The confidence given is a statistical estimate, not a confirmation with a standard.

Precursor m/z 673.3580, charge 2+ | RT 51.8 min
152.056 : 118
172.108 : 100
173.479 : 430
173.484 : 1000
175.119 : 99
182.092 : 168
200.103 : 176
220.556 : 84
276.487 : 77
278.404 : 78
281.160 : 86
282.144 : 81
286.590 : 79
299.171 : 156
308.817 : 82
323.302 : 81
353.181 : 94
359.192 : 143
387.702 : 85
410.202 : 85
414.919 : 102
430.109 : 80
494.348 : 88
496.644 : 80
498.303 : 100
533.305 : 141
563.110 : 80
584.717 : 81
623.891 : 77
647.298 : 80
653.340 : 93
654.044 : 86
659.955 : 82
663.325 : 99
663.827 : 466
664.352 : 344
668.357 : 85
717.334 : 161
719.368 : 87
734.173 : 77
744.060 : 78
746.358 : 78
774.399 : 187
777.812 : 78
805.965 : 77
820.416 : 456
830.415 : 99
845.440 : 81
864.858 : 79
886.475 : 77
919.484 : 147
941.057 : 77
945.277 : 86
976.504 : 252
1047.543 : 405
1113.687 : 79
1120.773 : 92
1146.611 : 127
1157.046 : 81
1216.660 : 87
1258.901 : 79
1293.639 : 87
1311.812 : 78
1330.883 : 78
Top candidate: QAVAGVTADSASLR
Probability correct: 99%
Other contenders: none
Chemical formula: C55H96N18O21 | Calculated monoisotopic mass: 1344.6997 Da | Error: +1.3 ppm | Explained intensity: 36% | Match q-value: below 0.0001 | Protein: AAA+ ATPase domain-containing protein (CHLRE_16g676850v5, A0A2K3CVB9) | Residues: 545-558 | Species: Chlamydomonas reinhardtii | Neutral mass: 1344.701 Da | Order not fixed by the main ion series: Q1-A2, A8-D9, S10-L13
Fragment annotation: 175.119 y1+ +R; 533.305 y5+; 719.368 y7+ +AD; 820.416 y8+ +T; 919.484 y9+ +V; 976.504 y10+ +G; 1047.543 y11+ +A; 1146.611 y12+ +V; 200.103 b2+ +QA; 299.171 b3+ +V; 182.092 b2-H2O+; 281.160 b3-H2O+; 282.144 b3-NH3+; 353.181 b4-NH3+; 410.202 b5-NH3+; 172.108 a2+; 664.352 parent-H2O++; 359.192 int(SASL)

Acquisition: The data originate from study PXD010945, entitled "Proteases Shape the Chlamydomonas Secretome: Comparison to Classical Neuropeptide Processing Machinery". The sample derives from Chlamydomonas reinhardtii. Conditions of this sample: material: soluble secretome of mating gametes; extract: SDS-PAGE gel slice, tryptic digest. Proteins were cut into peptides with trypsin. The peptide ions were fragmented by HCD; the mass spectrometer was Orbitrap Fusion.